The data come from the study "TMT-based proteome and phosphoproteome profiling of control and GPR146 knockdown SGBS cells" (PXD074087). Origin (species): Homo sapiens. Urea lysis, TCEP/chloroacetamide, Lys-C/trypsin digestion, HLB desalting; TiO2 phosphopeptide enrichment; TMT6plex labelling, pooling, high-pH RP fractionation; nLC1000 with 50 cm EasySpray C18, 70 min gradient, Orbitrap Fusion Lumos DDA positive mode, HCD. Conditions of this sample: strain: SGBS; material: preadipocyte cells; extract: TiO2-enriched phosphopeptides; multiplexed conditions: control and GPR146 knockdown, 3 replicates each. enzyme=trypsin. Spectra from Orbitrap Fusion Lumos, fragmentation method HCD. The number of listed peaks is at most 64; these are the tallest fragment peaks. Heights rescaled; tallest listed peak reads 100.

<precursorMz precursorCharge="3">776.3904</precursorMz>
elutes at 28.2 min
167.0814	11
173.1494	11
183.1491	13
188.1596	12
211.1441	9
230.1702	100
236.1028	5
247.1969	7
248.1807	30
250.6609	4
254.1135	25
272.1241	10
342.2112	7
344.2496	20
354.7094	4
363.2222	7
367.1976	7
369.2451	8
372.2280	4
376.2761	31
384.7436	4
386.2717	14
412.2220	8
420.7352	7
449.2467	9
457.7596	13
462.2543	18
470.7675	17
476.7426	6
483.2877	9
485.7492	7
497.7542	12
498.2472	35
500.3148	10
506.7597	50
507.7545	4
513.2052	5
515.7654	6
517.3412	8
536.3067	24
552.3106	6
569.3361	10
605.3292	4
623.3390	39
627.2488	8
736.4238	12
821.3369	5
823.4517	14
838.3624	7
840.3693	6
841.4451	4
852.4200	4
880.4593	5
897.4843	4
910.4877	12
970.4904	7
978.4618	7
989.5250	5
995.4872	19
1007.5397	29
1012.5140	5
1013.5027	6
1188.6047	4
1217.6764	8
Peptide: (+229.16)-RNS(+79.97)RDGDPLPSSLSC(+57.02)K(+229.16) [very high]
Modifications: a TMT 6/10/11-plex tag on the N-terminus, phosphorylation on S3, carbamidomethylation on C15 and a TMT 6/10/11-plex tag on K16
Error: -0.5 ppm
Matched intensity: 54%
Protein: Diphosphomevalonate decarboxylase (MVD, P53602)
Position in protein: 94-109
Precursor neutral mass: 2326.149 Da
Fragment annotation: whole tag at 230.1702, b7-H3PO4 2+ at 506.7597, y3 at 623.3390, y1 at 376.2761, y7 at 1007.5397, internal-PSS-H2O at 254.1135, y2 at 536.3067, y5 at 823.4517, b1 at 386.2717, y4 at 736.4238, y6 at 910.4877, b2 at 500.3148, b3-H3PO4 at 569.3361, internal-PSS at 272.1241, b2-NH3 at 483.2877, b6-H3PO4 2+ at 449.2467, y9 at 1217.6764, b4-H3PO4 2+ at 363.2222, b5-H3PO4 2+ at 420.7352, y7-H2O at 989.5250, b7-H3PO4 at 1012.5140, b2 2+ at 250.6609, b6-H3PO4 at 897.4843, y3-H2O at 605.3292